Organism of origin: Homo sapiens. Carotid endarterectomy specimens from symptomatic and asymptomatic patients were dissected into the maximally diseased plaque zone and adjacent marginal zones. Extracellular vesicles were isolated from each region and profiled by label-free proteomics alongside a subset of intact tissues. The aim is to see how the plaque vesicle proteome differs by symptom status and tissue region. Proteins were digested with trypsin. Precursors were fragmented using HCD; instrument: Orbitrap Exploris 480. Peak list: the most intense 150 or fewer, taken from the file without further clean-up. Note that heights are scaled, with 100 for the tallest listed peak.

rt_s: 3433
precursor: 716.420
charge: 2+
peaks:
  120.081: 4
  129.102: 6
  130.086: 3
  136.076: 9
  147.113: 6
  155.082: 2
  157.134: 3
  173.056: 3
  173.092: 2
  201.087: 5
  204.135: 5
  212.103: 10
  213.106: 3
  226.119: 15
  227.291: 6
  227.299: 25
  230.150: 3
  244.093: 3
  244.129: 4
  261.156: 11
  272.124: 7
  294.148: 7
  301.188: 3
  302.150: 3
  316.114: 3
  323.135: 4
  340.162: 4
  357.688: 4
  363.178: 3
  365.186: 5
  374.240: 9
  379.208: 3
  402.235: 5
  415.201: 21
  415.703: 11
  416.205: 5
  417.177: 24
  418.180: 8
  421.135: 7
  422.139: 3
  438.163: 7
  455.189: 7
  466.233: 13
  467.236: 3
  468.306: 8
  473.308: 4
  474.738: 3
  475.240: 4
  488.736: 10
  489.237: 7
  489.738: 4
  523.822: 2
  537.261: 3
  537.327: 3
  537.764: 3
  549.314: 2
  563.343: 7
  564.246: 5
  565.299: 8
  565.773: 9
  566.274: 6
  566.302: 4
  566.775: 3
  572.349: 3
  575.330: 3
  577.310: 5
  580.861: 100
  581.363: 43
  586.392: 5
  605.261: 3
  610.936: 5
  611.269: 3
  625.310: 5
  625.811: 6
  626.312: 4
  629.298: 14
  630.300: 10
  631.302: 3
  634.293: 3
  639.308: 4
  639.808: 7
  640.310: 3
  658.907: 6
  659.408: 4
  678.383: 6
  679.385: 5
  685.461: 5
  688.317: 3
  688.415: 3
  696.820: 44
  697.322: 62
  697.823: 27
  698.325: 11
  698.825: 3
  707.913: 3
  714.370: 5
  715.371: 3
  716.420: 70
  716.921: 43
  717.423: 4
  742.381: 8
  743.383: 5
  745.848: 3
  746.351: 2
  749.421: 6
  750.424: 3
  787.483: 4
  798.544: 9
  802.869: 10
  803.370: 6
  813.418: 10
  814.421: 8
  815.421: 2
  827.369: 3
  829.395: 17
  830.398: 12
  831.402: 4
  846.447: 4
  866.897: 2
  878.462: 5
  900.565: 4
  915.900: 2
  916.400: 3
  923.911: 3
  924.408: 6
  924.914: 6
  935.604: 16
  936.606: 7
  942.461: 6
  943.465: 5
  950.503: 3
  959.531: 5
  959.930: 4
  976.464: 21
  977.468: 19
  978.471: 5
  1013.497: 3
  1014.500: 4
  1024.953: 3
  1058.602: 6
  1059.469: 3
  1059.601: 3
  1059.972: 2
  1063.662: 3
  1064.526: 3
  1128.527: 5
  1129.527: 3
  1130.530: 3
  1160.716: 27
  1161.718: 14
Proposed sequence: DGVPQHLVLVLGGK
Match confidence: secure, 99%
Not ruled out: none
Chemical formula: C65H110N18O18
Intensity explained: 37%
Backbone bonds with an ion: 13 of 13
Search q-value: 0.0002
Taxon: Homo sapiens
Termini: one end was not made by the enzyme
Residues the ladder does not order: none
Peak labels: y1-H2O 129.10, y1-NH3 130.09, y1 147.11, b2 173.06, y2 204.14, a3 244.13, y3 261.16, b3 272.12, PQH internal 363.18, b7-H2O^2 365.19, y4 374.24, QHL internal 379.21, y9^2 468.31, y5 473.31, y10-NH3^2 523.82, y11-NH3^2 572.35, PQHLV internal 575.33, y11^2 580.86, y11^2 M+1 581.36, y6 586.39, b6 634.29, y13^2 658.91, y13^2 M+1 659.41, y7 685.46, PQHLVL internal 688.42, prec-NH3^2 707.91, prec^2 716.42, prec^2 M+1 716.92, prec^2 M+2 717.42, y8 798.54, b8 846.45, y9 935.60, y9 M+1 936.61, b9 959.53, b10 1058.60, b10 M+1 1059.60, y10 1063.66, y11 1160.72, y11 M+1 1161.72